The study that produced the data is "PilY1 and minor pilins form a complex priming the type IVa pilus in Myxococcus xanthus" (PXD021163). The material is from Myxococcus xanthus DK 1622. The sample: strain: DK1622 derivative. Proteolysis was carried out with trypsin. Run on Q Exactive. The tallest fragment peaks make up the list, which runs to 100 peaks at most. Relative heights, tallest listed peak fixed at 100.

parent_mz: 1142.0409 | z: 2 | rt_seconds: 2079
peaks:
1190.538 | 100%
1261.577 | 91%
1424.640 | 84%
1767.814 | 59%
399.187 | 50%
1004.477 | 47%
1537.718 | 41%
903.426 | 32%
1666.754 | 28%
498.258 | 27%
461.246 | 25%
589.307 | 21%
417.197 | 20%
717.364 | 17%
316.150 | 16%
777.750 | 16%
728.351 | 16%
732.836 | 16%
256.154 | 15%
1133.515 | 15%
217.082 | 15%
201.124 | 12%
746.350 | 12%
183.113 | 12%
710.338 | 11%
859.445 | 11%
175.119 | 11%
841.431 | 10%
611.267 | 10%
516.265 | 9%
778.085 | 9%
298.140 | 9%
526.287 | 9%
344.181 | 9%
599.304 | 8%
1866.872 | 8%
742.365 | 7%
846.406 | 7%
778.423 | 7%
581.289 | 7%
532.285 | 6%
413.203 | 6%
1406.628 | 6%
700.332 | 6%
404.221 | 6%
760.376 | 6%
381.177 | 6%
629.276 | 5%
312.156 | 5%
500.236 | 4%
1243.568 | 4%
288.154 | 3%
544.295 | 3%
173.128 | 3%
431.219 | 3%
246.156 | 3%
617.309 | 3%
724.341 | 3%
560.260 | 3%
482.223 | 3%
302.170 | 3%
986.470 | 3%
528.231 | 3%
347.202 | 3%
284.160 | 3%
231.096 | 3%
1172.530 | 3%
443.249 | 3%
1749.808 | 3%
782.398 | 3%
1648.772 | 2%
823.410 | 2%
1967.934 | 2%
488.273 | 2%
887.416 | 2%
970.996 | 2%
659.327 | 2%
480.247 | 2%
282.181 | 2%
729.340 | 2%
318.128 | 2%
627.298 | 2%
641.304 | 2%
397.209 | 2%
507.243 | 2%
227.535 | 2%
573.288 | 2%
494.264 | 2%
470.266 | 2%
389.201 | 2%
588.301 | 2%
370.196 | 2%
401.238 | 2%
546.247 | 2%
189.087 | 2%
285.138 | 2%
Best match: TDVTVTELYAGETGEQGAGGTAR
ID confidence: 0.99
Chemical formula: C94H151N27O39 | Mass error: +0.4 ppm | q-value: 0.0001 | Protein: Uncharacterized protein (MXAN_4641, Q1D3G6) | Protein positions: 314-336 | Order not fixed by the main ion series: T1-D2
Identified fragments:
173.13 VT-CO internal
175.12 y1
183.11 VT-H2O internal
189.09 a2
201.12 VT internal
217.08 b2
231.10 TE internal
246.16 y2
284.16 TVT-H2O internal
288.15 a3
298.14 b3-H2O
302.17 TVT internal
316.15 b3
344.18 TEL internal
347.20 y3
389.20 a4
399.19 b4-H2O
401.24 VTVT internal
404.22 y4
417.20 b4
443.25 VTEL internal
461.25 y5
488.27 a5
498.26 b5-H2O
507.24 TELY internal
516.27 b5
532.29 y6
589.31 y7
599.30 b6-H2O
617.31 b6
700.33 y8-NH3
717.36 y8
728.35 b7-H2O
746.35 b7
841.43 b8-H2O
846.41 y9
859.45 b8
903.43 y10
986.47 y11-H2O
1004.48 y11
1133.52 y12
1172.53 y13-H2O
1190.54 y13
1243.57 y14-H2O
1261.58 y14
1406.63 y15-H2O
1424.64 y15
1537.72 y16
1648.77 y17-H2O
1666.75 y17
1749.81 y18-H2O
1767.81 y18
1866.87 y19
1967.93 y20